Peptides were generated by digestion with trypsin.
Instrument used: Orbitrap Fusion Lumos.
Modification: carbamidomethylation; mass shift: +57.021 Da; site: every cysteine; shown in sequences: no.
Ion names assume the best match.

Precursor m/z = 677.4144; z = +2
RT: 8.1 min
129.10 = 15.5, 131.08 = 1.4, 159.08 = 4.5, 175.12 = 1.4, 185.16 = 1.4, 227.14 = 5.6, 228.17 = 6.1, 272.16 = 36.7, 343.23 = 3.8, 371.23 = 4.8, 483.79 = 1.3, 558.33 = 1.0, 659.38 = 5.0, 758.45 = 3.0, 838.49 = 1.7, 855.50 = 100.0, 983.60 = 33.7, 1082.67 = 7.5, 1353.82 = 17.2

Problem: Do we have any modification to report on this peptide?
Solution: Nope.

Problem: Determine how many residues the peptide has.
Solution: 13 amino acid residues.

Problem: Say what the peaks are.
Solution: 175.12 = y1, 558.33 = y5, 659.38 = y6, 758.45 = y7, 855.50 = y8, 983.60 = y9, 1082.67 = y10, 159.08 = b2, 272.16 = b3, 371.23 = b4, 483.79 = y9-NH3^2, 131.08 = a2, 343.23 = a4, 1353.82 = prec, 228.17 = internal VK

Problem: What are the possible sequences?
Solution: SALVKPVTINVGR 99%